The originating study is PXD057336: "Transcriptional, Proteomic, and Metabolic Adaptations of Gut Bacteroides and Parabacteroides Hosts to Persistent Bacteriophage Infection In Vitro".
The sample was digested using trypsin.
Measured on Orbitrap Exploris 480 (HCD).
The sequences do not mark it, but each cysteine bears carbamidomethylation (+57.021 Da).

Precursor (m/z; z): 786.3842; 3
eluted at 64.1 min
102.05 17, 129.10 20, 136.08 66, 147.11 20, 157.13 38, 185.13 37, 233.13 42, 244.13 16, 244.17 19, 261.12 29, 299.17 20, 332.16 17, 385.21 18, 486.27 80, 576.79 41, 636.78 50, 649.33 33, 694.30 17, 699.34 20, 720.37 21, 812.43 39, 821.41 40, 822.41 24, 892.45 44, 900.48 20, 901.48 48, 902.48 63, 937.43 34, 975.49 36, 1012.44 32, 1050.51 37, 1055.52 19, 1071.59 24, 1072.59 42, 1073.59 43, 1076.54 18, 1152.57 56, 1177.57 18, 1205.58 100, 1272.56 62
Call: AGADRVELYTEPYATAYPQNK 0.99
Calculated monoisotopic mass: 2356.1335 Da | Explained intensity: 54% | Protein: Pyridoxine 5'-phosphate synthase (pdxJ, A0A6N2XH73) | Position in protein: 170-190 | Organism: Bacteroides intestinalis | Precursor neutral mass: 2356.131 Da | Residues whose order the peaks leave open: A1-E7, P18-N20
Annotated peaks: y1 = 147.11 | y4 = 486.27 | y5 = 649.33 | y6 = 720.37 | y7 = 821.41 | y8 = 892.45 | y9 = 1055.52 | y10 = 1152.57 | y10^2 = 576.79 | b7 = 699.34 | b8 = 812.43 | b9 = 975.49 | b10 = 1076.54 | b11 = 1205.58 | y1-H2O = 129.10 | y2-NH3 = 244.13 | internal-PY-CO = 233.13 | internal-PY = 261.12 | internal-PYA = 332.16 | imm E = 102.05 | imm Y = 136.08